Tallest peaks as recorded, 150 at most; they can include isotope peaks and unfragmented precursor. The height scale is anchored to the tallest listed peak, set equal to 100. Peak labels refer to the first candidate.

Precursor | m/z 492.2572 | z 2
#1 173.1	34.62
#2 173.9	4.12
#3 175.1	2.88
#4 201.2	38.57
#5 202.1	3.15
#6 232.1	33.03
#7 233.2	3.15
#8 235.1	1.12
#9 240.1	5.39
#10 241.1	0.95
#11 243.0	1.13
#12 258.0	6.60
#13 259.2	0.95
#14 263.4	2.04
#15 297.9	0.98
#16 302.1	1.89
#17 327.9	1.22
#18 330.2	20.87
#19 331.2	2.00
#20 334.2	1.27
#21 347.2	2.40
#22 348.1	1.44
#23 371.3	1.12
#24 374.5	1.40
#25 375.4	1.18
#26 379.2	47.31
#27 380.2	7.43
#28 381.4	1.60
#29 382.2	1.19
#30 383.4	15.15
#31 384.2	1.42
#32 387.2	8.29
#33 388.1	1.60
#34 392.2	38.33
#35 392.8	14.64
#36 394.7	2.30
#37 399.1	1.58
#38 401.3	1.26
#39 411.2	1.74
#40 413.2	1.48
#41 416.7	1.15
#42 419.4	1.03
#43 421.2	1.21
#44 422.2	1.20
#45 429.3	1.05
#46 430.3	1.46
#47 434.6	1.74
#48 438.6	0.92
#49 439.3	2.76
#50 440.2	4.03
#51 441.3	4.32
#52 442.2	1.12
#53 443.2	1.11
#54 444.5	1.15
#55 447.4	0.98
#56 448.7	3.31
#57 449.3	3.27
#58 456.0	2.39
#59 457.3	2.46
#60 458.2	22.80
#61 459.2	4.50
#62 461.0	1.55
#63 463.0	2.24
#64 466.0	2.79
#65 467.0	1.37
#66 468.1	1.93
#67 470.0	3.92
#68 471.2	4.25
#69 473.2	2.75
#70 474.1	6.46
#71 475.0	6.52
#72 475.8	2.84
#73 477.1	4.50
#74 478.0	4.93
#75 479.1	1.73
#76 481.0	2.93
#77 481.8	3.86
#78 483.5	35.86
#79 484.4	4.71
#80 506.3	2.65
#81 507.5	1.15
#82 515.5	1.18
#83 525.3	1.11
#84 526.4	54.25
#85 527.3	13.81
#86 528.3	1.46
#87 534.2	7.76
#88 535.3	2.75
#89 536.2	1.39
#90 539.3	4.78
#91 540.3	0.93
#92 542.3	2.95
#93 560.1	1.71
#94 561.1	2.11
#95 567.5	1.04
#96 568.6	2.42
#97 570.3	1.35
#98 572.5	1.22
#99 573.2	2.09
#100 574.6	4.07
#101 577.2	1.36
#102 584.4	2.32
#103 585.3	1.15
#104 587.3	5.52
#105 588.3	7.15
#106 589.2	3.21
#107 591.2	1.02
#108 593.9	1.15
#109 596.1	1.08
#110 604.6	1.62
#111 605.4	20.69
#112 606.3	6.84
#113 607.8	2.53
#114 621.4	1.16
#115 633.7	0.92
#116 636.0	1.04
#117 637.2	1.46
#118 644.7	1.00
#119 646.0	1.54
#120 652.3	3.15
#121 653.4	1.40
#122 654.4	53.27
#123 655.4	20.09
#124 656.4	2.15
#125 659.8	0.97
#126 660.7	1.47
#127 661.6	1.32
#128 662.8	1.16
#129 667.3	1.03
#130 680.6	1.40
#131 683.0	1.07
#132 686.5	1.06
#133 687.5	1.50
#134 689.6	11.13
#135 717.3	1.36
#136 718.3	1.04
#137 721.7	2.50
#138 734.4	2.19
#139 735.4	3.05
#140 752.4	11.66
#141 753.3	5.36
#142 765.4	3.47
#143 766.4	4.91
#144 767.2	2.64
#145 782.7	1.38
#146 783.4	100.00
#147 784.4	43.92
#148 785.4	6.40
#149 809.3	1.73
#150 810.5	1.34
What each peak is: 783.4 (y(6)); 526.4 (y(4)); 654.4 (y(5)); 379.2 (y(3)); 784.4 (y(6) 13C); 201.2 (b(2)); 392.2 (y(6)^2); 483.5 (parent-18^2); 173.1 (a(2)); 232.1 (y(2)); 458.2 (b(4)); 330.2 (b(3)); 605.4 (b(5)); 655.4 (y(5) 13C); 383.4 (y(6)-18^2); 527.3 (y(4) 13C); 752.4 (b(6)); 380.2 (y(3) 13C); 588.3 (b(5)-17); 606.3 (b(5) 13C); 753.3 (b(6) 13C); 766.4 (y(6)-17); 459.2 (b(4) 13C); 441.3 (b(4)-17); 765.4 (y(6)-18); 589.2 (b(5)-17 13C); 735.4 (b(6)-17); 767.2 (y(6)-17 13C); 734.4 (b(6)-18); 442.2 (b(4)-17 13C)
Proposed peptide: SLEQFFGR
Confidence in the match: near certain
Mods: none; Chemical formula: C45H66N12O13; Theoretical neutral mass: 982.4872 Da; Precursor error: +12.8 ppm; Cleavages seen: 5 of 7; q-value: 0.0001; Precursor neutral mass: 982.500 Da

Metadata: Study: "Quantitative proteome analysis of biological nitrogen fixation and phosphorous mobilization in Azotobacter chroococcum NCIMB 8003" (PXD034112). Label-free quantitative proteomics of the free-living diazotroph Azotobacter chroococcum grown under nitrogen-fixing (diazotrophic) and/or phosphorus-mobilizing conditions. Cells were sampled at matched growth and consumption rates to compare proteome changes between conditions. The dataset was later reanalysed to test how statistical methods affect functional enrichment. Cells washed in phosphate buffer, sonicated, proteins precipitated with 2D Clean-Up kit, resuspended in urea buffer; label-free LC-MS/MS on Orbitrap Fusion. Recorded for this sample: organism: Azotobacter chroococcum; strain: NCIMB 8003; material: cells. Enzyme used for proteolysis: trypsin. Instrument = Orbitrap Fusion; fragmentation = CID. Low-resolution MS/MS; allow 0.5 m/z on fragment masses.